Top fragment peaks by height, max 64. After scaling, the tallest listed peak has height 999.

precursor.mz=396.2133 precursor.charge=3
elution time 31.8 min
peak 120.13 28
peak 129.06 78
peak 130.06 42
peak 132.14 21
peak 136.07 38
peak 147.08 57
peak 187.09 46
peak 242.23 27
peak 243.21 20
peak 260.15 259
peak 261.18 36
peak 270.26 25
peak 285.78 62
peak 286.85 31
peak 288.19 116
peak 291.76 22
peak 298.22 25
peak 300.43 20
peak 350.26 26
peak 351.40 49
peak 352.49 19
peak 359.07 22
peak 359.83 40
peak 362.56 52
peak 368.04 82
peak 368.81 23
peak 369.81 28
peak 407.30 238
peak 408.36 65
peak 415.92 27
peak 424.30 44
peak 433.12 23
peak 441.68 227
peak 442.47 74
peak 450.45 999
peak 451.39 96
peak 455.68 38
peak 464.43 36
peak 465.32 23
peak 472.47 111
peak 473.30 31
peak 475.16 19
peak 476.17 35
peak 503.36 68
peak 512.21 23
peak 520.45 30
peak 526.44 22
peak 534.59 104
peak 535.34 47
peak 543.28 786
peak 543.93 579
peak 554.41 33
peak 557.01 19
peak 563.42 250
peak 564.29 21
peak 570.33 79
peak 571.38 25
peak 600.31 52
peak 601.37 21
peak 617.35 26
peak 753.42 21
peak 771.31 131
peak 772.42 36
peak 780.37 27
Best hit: TWKSNYFLK (99%)
Mods: none
Elemental formula: C58H83N13O14
Mass error: -0.1 ppm
Matched intensity: 58%
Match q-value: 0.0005
Residues the ladder does not order: F7-L8
Labelled peaks: 120.13 is immonium F | 136.07 is immonium Y | 147.08 is y1 | 260.15 is y2 or a2 | 285.78 is y4 2+ | 288.19 is b2 | 407.30 is y3 | 408.36 is y3 iso1 | 441.68 is y7-H2O 2+ or y7-NH3 2+ | 450.45 is y7 2+ | 503.36 is b4 | 534.59 is y8-H2O 2+ | 543.28 is y8 2+ | 570.33 is y4 | 571.38 is y4 iso1 | 617.35 is b5 | 771.31 is y6 | 772.42 is y6 iso1 | 780.37 is b6

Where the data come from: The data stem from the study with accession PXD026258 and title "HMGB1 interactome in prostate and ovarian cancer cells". Sample species: Homo sapiens. The sample: material: cancer cells. Digestion: trypsin. MS/MS on LTQ Orbitrap Velos, fragmentation by CID. Fragment masses are of low resolution, good to about 0.5 m/z.